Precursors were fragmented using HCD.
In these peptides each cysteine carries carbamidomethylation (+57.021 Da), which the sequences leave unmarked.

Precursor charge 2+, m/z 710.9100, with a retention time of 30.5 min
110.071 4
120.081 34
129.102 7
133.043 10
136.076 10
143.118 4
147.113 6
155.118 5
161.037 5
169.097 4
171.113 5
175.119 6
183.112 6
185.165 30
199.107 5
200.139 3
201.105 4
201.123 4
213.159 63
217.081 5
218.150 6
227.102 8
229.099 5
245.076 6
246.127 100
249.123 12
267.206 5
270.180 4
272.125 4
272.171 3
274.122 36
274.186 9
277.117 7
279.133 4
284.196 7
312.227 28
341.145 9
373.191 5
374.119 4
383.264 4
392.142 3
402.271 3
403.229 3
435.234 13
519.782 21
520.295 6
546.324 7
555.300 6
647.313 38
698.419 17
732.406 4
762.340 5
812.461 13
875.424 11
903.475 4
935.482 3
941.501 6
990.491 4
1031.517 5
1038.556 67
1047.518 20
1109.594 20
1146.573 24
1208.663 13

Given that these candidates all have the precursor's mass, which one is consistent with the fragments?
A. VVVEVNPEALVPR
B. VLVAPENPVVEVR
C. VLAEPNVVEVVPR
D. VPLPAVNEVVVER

Candidate B, VLVAPENPVVEVR.

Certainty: near certain
Fragment matches: [(1038.556, "y9+"), (213.159, "b2+"), (185.165, "a2+"), (312.227, "b3+"), (519.782, "y9++"), (1109.594, "y10+"), (698.419, "y6+"), (1208.663, "y11+"), (812.461, "y7+"), (341.145, "PEN internal"), (274.186, "y2+"), (284.196, "LVA internal"), (175.119, "y1+"), (555.300, "y10++"), (941.501, "y8+"), (383.264, "b4+"), (403.229, "y3+")]